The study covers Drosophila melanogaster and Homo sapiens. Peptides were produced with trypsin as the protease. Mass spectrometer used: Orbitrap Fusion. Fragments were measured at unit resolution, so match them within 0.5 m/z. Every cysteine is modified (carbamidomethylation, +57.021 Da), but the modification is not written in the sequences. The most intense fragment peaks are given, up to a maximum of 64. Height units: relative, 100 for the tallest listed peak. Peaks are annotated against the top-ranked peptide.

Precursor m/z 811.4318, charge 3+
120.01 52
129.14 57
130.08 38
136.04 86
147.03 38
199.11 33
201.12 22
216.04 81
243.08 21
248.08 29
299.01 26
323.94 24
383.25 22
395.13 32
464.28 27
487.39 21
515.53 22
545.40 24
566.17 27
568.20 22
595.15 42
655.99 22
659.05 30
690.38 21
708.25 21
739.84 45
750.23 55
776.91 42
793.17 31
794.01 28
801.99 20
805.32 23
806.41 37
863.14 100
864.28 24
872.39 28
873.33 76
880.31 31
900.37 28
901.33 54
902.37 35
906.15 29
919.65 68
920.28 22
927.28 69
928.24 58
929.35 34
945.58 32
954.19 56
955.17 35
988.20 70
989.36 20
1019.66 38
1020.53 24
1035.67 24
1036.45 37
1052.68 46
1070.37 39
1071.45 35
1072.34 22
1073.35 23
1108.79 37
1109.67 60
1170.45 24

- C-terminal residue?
  Lysine (K).

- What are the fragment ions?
  120.01 = immonium F, 136.04 = immonium Y, 147.03 = y1, 216.04 = b2, 248.08 = y2, 395.13 = y3, 566.17 = y10^2+, 595.15 = b5, 659.05 = y17^3+, 690.38 = b6-H2O, 708.25 = b6, 739.84 = y19^3+, 750.23 = y13^2+, 776.91 = b13^2+, 805.32 = precursor-H2O^3+, 806.41 = y14^2+, 863.14 = y15^2+, 880.31 = y8, 919.65 = y16^2+, 988.20 = y17^2+, 1019.66 = b18^2+, 1052.68 = y18^2+

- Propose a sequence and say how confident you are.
  SQLEHILLRPDSYIGSVEFTK [almost certain, 99%]

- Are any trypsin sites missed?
  The peptide contains none.